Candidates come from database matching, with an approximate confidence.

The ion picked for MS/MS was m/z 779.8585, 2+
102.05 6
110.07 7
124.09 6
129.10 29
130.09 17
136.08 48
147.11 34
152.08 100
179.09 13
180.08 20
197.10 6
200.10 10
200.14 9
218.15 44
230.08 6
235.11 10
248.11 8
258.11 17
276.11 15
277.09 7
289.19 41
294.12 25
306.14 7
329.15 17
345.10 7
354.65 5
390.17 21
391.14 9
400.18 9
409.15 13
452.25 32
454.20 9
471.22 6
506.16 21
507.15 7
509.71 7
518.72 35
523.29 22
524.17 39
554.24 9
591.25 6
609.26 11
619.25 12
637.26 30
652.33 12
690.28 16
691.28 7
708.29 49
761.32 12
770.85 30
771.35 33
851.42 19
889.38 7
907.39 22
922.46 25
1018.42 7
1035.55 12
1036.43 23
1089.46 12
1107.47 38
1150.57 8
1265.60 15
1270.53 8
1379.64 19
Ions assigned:
147.11,y(1)
218.15,y(2)
289.19,y(3)
452.25,y(4)
523.29,y(5)
652.33,y(6)
851.42,y(8)
922.46,y(9)
1035.55,y(10)
1150.57,y(11)
409.15,b(3)
524.17,b(4)
637.26,b(5)
708.29,b(6)
390.17,b(7)++
907.39,b(8)
454.20,b(8)++
1036.43,b(9)
518.72,b(9)++
1107.47,b(10)
554.24,b(10)++
1270.53,b(11)
129.10,y(1)-H2O
130.09,y(1)-NH3
200.14,y(2)-H2O
391.14,b(3)-H2O
506.16,b(4)-H2O
507.15,b(4)-NH3
619.25,b(5)-H2O
690.28,b(6)-H2O
761.32,b(7)-H2O
889.38,b(8)-H2O
1018.42,b(9)-H2O
509.71,b(9)-H2O++
1089.46,b(10)-H2O
609.26,a(5)
770.85,prec-H2O++
771.35,prec-NH3++
200.10,internal AQ
235.11,internal AY
258.11,internal QE
306.14,internal AYA
329.15,internal AQE
400.18,internal AAQE
102.05,imm. E
110.07,imm. H
136.08,imm. Y
Proposed peptide: (fo)-HNEDIAAQEAYAAK (tentative); or (fo)-HNDEIAAQEAYAAK (doubtful)
Measured neutral mass: 1557.702 Da

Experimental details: Organism(s): Prevotella intermedia ATCC 25611 = DSM 20706. Recorded for this sample: strain: ATCC 25611; medium: brain-heart infusion and tryptic soy broth with hemin, vitamin K and cysteine; time: 24 h growth. Protein cleavage by trypsin. For these measurements the instrument was Orbitrap Fusion Lumos.